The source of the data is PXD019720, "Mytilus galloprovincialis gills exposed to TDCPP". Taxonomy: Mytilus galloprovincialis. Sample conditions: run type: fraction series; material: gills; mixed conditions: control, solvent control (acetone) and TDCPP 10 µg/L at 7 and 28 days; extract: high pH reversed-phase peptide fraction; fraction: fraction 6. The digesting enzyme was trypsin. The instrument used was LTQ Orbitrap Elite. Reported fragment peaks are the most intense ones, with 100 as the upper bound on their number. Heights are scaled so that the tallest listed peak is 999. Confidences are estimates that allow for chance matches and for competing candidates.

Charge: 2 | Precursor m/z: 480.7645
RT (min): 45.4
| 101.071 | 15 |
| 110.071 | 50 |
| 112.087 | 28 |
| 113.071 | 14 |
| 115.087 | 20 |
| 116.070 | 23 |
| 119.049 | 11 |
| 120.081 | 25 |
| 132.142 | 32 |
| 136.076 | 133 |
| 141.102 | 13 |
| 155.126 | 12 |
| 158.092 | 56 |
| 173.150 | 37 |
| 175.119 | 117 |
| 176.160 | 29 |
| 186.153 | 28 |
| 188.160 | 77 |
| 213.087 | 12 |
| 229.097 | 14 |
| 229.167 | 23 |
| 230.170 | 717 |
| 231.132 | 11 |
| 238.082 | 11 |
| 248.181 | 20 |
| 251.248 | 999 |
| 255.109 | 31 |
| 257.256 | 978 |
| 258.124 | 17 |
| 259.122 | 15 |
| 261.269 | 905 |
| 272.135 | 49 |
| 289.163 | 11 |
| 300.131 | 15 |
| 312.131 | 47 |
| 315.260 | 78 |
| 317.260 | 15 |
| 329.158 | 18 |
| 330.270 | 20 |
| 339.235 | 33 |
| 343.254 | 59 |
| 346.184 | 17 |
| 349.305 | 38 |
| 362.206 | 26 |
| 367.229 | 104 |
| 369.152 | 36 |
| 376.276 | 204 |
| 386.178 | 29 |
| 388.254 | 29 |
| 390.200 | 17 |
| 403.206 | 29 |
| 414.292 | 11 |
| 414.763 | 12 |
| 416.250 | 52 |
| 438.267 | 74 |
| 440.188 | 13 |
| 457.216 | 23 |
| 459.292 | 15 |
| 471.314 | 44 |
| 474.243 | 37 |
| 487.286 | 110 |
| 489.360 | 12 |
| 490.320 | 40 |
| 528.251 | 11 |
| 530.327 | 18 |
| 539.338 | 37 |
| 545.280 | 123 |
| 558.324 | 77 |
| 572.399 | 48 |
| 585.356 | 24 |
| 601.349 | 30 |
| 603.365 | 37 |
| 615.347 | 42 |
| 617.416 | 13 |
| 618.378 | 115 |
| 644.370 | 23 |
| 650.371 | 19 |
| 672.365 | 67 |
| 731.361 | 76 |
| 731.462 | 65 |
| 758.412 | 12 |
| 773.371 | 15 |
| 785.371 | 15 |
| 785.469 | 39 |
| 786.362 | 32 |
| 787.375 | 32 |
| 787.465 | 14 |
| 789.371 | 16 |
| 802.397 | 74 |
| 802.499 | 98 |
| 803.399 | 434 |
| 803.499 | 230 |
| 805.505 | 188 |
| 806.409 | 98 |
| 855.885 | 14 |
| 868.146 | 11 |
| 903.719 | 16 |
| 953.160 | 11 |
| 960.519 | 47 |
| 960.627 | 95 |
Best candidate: [TMT6plex]-WAAGGNR (good)
Mass error: +0.5 ppm
Matched intensity: 22%
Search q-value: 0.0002
Source protein: MACPF domain-containing protein (MGAL_10B041098, A0A8B6H884)
Position in protein: 462-468
Organism: Mytilus galloprovincialis
Observed mass: 959.514 Da
Labelled peaks: 230.170 (whole tag); 545.280 (y6); 175.119 (y1); 487.286 (b2); 558.324 (b3); 672.365 (b5); 158.092 (y1-NH3); 416.250 (b1); 272.135 (y2-NH3); 960.519 (prec); 615.347 (b4); 474.243 (y5); 403.206 (y4); 386.178 (y4-NH3); 388.254 (a1); 112.087 (imm(R-NH3)); 457.216 (y5-NH3); 644.370 (a5); 329.158 (y3-NH3); 530.327 (a3); 346.184 (y3); 459.292 (a2); 528.251 (y6-NH3); 289.163 (y2)